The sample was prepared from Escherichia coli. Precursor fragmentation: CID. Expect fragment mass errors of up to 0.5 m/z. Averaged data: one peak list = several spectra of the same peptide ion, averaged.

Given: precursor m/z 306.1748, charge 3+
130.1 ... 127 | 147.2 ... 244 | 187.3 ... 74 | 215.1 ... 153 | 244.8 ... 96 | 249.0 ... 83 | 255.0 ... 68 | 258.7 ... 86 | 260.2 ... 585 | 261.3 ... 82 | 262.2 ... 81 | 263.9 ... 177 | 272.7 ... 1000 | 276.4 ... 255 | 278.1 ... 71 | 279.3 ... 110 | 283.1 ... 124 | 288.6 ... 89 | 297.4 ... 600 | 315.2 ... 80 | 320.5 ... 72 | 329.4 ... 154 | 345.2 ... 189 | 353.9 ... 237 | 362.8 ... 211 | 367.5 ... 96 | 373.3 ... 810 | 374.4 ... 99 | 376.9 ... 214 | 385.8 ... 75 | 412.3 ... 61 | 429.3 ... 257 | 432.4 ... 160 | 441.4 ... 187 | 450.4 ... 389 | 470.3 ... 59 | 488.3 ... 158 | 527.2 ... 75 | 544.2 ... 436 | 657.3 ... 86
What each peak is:
147.2 → y1
260.2 → y2
373.3 → y3
187.3 → y3^2
488.3 → y4
244.8 → y4^2
429.3 → b4
215.1 → b4^2
544.2 → b5
272.7 → b5^2
657.3 → b6
329.4 → b6^2
130.1 → y1-NH3
470.3 → y4-H2O
283.1 → b3-NH3
527.2 → b5-NH3
376.9 → b7-H2O^2
374.4 → y3 13C
Top hit: KGNEDLLK [98%]
Chemical formula: C39H69N11O14
Theoretical neutral mass: 915.5025 Da
Explained intensity: 58%
Backbone bonds with an ion: 4 of 7
Protein match: L-cystine-binding protein TcyJ (tcyJ, P0AEM9)
Protein positions: 230-237